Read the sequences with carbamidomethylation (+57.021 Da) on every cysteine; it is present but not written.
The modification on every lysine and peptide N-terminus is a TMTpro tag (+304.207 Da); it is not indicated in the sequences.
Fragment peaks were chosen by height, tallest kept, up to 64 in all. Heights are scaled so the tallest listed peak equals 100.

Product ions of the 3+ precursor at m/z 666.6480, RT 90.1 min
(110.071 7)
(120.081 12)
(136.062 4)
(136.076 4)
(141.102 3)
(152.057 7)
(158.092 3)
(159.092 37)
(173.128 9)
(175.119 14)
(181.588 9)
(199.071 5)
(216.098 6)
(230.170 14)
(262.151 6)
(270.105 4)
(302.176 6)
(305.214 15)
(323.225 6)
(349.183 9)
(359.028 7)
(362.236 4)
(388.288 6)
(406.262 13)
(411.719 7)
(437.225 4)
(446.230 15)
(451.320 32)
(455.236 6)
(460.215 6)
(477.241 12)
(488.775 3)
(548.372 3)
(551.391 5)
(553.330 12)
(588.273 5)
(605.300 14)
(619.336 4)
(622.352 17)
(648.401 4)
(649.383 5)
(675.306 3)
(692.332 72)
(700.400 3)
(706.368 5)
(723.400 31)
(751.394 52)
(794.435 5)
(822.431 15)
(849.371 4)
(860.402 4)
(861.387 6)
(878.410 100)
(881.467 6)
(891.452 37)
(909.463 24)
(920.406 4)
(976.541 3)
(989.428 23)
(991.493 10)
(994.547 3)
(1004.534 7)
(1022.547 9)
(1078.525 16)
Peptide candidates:
* TFS(ph)EASIWSQQSSR (confident, 99%)
Chemical formula: C77[13C]7H130N21[15N]2O31P | Backbone bonds with an ion: 12 of 13 | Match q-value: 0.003 | Protein's organism: Mus musculus | Observed mass: 1996.922 Da | Order not fixed by the main ion series: S3-E4
Fragment assignments:
(110.071 7) "none"
(120.081 12) "imm F"
(136.062 4) "none"
(136.076 4) "none"
(141.102 3) "none"
(152.057 7) "none"
(158.092 3) "y1-NH3+"
(159.092 37) "imm W"
(173.128 9) "none"
(175.119 14) "y1+"
(181.588 9) "none"
(199.071 5) "none"
(216.098 6) "int. SQ"
(230.170 14) "none"
(262.151 6) "y2+"
(270.105 4) "none"
(302.176 6) "none"
(305.214 15) "cleaved tag"
(323.225 6) "none"
(349.183 9) "y3+"
(359.028 7) "none"
(362.236 4) "none"
(388.288 6) "none"
(406.262 13) "b1+"
(411.719 7) "none"
(437.225 4) "none"
(446.230 15) "none"
(451.320 32) "none"
(455.236 6) "none"
(460.215 6) "y4-NH3+"
(477.241 12) "y4+"
(488.775 3) "none"
(548.372 3) "none"
(551.391 5) "none"
(553.330 12) "b2+"
(588.273 5) "y5-NH3+"
(605.300 14) "y5+"
(619.336 4) "none"
(622.352 17) "b3-H3PO4+"
(648.401 4) "none"
(649.383 5) "none"
(675.306 3) "y6-NH3+"
(692.332 72) "y6+"
(700.400 3) "none"
(706.368 5) "none"
(723.400 31) "none"
(751.394 52) "b4-H3PO4+"
(794.435 5) "none"
(822.431 15) "b5-H3PO4+"
(849.371 4) "b4+"
(860.402 4) "y7-H2O+"
(861.387 6) "y7-NH3+"
(878.410 100) "y7+"
(881.467 6) "none"
(891.452 37) "none"
(909.463 24) "b6-H3PO4+"
(920.406 4) "b5+"
(976.541 3) "none"
(989.428 23) "b6-H2O+"
(991.493 10) "y8+"
(994.547 3) "none"
(1004.534 7) "none"
(1022.547 9) "b7-H3PO4+"
(1078.525 16) "y9+"

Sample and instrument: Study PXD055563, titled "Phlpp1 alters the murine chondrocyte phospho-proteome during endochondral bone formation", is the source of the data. The sample was obtained from Mus musculus. Recorded for this sample: material: chondrocytes; extract: phosphopeptide enriched (Fe-NTA); fraction: 09. The digest was prepared with trypsin. Instrument used: Orbitrap Fusion Lumos.